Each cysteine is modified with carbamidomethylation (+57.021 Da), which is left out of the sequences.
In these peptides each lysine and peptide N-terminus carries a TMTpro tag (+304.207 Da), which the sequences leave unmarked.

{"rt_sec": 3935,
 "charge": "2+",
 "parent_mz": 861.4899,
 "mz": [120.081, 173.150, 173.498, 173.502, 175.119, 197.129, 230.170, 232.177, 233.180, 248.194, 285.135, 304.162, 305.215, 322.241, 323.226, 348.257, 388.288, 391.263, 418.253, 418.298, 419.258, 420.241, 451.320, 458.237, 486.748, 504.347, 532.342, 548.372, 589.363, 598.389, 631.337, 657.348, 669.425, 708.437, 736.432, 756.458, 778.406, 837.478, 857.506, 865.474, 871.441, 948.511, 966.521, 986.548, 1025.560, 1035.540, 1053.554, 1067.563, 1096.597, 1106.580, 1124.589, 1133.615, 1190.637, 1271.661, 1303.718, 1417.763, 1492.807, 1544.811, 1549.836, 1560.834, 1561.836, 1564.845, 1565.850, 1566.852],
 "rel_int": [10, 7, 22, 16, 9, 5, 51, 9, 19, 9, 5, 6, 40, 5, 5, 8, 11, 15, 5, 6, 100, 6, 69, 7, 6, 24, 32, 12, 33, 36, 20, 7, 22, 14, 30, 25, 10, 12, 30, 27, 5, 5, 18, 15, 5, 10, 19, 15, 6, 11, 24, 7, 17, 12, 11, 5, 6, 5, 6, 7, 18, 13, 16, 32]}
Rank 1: NLGFETSAFK
Confidence in the match: 99%
Could also be: none close
PTMs: only the fixed ones | Theoretical neutral mass: 1720.9645 Da | Precursor error: +0.4 ppm | Share of listed intensity explained: 63% | Bond coverage: 9 of 9 | Source protein: Phosphatidylinositol 4-kinase beta (Pi4kb, O08561) | Residues: 700-709 | Protein's organism: Rattus norvegicus | Observed mass: 1720.965 Da
Peak annotations: 451.320 -> y1, 598.389 -> y2, 669.425 -> y3, 756.458 -> y4, 857.506 -> y5, 986.548 -> y6, 1133.615 -> y7, 1190.637 -> y8, 1303.718 -> y9, 419.258 -> b1, 532.342 -> b2, 589.363 -> b3, 736.432 -> b4, 865.474 -> b5, 966.521 -> b6, 1053.554 -> b7, 1124.589 -> b8, 1271.661 -> b9, 948.511 -> b6-18, 1035.540 -> b7-18, 1106.580 -> b8-18, 391.263 -> a1, 504.347 -> a2, 708.437 -> a4, 837.478 -> a5, 1025.560 -> a7, 1096.597 -> a8, 120.081 -> F immonium, 305.215 -> intact tag

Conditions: Sampled organism(s): Rattus norvegicus. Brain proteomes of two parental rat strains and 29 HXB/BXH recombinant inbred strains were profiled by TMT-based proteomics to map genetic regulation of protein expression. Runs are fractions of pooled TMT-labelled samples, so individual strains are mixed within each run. Proteins were digested with trypsin. Note that the data were acquired on Orbitrap Fusion with HCD fragmentation.